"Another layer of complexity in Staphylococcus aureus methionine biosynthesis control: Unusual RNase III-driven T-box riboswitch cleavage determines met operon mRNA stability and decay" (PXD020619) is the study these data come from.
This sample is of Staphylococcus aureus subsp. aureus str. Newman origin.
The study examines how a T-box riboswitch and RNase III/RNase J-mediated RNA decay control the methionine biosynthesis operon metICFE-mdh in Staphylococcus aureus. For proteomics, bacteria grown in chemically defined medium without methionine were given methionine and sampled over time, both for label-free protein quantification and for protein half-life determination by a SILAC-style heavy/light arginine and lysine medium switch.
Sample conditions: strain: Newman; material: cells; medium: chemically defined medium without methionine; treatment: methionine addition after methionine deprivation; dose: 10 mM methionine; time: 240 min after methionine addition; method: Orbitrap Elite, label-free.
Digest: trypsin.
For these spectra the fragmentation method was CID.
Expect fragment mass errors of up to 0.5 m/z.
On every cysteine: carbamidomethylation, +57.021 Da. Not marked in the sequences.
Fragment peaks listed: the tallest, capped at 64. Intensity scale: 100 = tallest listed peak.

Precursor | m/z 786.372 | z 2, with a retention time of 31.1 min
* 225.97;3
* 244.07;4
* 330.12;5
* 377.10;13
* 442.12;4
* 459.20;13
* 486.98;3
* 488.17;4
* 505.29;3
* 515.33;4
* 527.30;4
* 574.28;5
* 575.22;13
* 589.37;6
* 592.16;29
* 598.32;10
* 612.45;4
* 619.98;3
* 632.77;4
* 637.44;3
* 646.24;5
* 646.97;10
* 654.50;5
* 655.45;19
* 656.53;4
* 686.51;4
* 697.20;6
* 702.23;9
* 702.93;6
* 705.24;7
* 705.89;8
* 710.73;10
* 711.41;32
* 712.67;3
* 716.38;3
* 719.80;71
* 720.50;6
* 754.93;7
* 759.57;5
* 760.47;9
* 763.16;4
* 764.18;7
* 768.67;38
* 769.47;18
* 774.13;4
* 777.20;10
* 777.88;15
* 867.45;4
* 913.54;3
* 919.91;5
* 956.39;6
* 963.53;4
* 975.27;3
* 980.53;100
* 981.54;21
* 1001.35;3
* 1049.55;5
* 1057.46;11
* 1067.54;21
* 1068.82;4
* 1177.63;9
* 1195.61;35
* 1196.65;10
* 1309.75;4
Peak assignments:
- b9, 980.53
- b13^2, 719.80
- b11, 1195.61
- y5, 592.16
- b10, 1067.54
- b9 13C, 981.54
- b12^2, 655.45
- y5-NH3, 575.22
- y3, 377.10
- y9, 1057.46
- parent-H2O^2, 777.20
- b11 13C, 1196.65
- b6-H2O, 598.32
- b11-H2O, 1177.63
- y6, 705.24
- y8, 956.39
- b10-H2O, 1049.55
- y5-H2O, 574.28
- y4-NH3, 488.17
- b5, 515.33
- b9-NH3, 963.53
- b12, 1309.75
- b8, 867.45
- y4, 505.29
Proposed peptide: VTNSITHNISQNED [very strong, 99%]
Chemical formula: C63H102N20O27 | Explained intensity: 59% | Cleavages seen: 8 of 13 | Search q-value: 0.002 | From protein: UPF0478 protein SAV1739 (SAV1739, Q99TC5) | Location: 100-113 | Cleavage: one end was not made by the enzyme